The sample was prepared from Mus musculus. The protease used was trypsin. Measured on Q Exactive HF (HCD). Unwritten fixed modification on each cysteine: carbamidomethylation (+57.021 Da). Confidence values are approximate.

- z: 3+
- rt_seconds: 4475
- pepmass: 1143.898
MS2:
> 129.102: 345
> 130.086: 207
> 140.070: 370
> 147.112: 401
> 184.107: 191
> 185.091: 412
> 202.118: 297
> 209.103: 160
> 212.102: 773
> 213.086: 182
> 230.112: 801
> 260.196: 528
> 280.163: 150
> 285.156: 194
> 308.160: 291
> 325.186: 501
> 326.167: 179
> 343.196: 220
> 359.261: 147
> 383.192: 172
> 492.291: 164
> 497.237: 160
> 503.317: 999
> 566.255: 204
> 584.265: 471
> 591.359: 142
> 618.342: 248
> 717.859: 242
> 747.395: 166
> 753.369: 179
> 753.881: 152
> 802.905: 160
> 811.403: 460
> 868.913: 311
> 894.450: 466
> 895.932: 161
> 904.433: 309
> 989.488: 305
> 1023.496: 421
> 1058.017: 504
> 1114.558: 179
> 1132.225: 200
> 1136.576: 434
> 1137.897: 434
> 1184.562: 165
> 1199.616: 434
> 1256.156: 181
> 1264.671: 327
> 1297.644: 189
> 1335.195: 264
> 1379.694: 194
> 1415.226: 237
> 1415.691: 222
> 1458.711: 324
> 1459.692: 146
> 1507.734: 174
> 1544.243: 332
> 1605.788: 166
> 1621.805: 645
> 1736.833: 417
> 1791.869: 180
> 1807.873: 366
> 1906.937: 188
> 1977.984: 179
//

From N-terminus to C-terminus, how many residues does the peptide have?
Number of residues: 32.

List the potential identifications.
#1 QTIGNSCGTIGLIHAVAN[Deamidated]NQDKLEFEDGSVLK [0.95]

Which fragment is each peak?
129.102	y1-18
130.086	y1-17
147.112	y1
202.118	a2
209.103	int(HA)
212.102	b2-18
213.086	b2-17
230.112	b2
260.196	y2
285.156	int(IGN)
325.186	b3-18
326.167	b3-17
343.196	b3
359.261	y3
383.192	b4-17
497.237	b5-17
503.317	y5
584.265	b6-17
618.342	y6
717.859	b14-18(2+)
747.395	y7
753.369	b15-18(2+)
753.881	b15-17(2+)
802.905	b16-18(2+)
811.403	y14(2+)
868.913	y15(2+)
894.450	y8
895.932	b18-18(2+)
904.433	y16(2+)
989.488	y18(2+)
1023.496	y9
1058.017	y19(2+)
1114.558	y20(2+)
1136.576	y10
1137.897	p-18(3+)
1184.562	b12-18
1199.616	y22(2+)
1256.156	y23(2+)
1264.671	y11
1297.644	b13-18
1335.195	y25(2+)
1379.694	y12
1415.226	y26(2+)
1458.711	y27(2+)
1507.734	y13
1544.243	y29(2+)
1605.788	b16-17
1621.805	y14
1736.833	y15
1791.869	b18-17
1807.873	y16
1906.937	y17
1977.984	y18

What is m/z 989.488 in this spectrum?
Ion y18(2+) is the peak at m/z 989.488: the last 18 residues (AVANNQDKLEFEDGSVLK), charge 2+.

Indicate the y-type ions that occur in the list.
y1, y2, y3, y5, y6, y7, y8, y9, y10, y11, y12, y13, y14, y15, y16, y17, y18, y19, y20, y22, y23, y25, y26, y27 and y29.

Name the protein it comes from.
Ubiquitin carboxyl-terminal hydrolase isozyme L1 (Uchl1, Q9R0P9), residues 84 to 115.